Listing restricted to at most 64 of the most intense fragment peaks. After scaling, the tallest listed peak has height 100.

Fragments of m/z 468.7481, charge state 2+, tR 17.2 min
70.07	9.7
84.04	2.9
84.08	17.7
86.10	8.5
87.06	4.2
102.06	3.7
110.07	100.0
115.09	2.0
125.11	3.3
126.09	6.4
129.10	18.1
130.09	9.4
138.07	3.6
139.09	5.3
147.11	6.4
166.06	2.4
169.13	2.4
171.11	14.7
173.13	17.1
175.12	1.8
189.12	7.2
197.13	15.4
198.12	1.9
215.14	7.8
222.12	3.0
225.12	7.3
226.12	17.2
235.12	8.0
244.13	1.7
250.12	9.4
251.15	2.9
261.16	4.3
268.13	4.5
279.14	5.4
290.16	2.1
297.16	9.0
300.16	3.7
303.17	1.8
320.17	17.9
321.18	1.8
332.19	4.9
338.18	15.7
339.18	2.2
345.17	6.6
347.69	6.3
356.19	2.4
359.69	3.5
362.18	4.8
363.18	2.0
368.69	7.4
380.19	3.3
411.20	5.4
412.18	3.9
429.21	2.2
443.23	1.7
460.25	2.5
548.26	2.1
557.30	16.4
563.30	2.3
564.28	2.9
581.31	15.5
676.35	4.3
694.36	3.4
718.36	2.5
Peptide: [Acetyl]-SIHPQANK [85%]
Theoretical neutral mass: 935.4825 Da
Explained intensity: 59%
Bond coverage: 6 of 7
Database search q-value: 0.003
Protein: Histone-lysine N-methyltransferase, H3 lysine-79 specific (DOT1, Q04089)
Position in protein: 353-360
Species: Saccharomyces cerevisiae
Observed mass: 935.482 Da
Fragment matches:
70.07	9.7 = imm. P
84.04	2.9 = imm. Q-NH3
84.08	17.7 = imm. K-NH3
86.10	8.5 = imm. L/I
87.06	4.2 = imm. N
102.06	3.7 = a1
110.07	100.0 = imm. H
115.09	2.0 = ?
125.11	3.3 = ?
126.09	6.4 = ?
129.10	18.1 = y1-H2O
130.09	9.4 = y1-NH3
138.07	3.6 = ?
139.09	5.3 = ?
147.11	6.4 = y1
166.06	2.4 = ?
169.13	2.4 = ?
171.11	14.7 = ?
173.13	17.1 = ?
175.12	1.8 = ?
189.12	7.2 = ?
197.13	15.4 = ?
198.12	1.9 = internal PQ-CO
215.14	7.8 = a2
222.12	3.0 = ?
225.12	7.3 = b2-H2O
226.12	17.2 = internal PQ
235.12	8.0 = internal HP
244.13	1.7 = y2-NH3
250.12	9.4 = ?
251.15	2.9 = internal IH
261.16	4.3 = y2
268.13	4.5 = ?
279.14	5.4 = ?
290.16	2.1 = ?
297.16	9.0 = internal PQA
300.16	3.7 = ?
303.17	1.8 = ?
320.17	17.9 = ?
321.18	1.8 = ?
332.19	4.9 = y3
338.18	15.7 = ?
339.18	2.2 = ?
345.17	6.6 = ?
347.69	6.3 = y6^2
356.19	2.4 = ?
359.69	3.5 = ?
362.18	4.8 = b3-H2O
363.18	2.0 = internal HPQ
368.69	7.4 = ?
380.19	3.3 = b3
411.20	5.4 = internal PQAN
412.18	3.9 = ?
429.21	2.2 = ?
443.23	1.7 = y4-NH3
460.25	2.5 = y4
548.26	2.1 = ?
557.30	16.4 = y5
563.30	2.3 = ?
564.28	2.9 = ?
581.31	15.5 = ?
676.35	4.3 = ?
694.36	3.4 = y6
718.36	2.5 = ?

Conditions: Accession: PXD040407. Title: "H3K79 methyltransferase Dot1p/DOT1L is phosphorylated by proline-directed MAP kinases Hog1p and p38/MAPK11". The sample is from Saccharomyces cerevisiae. Sample conditions: material: purified Dot1p protein (gel band). Digested with trypsin. Note that the instrument was Q Exactive HF.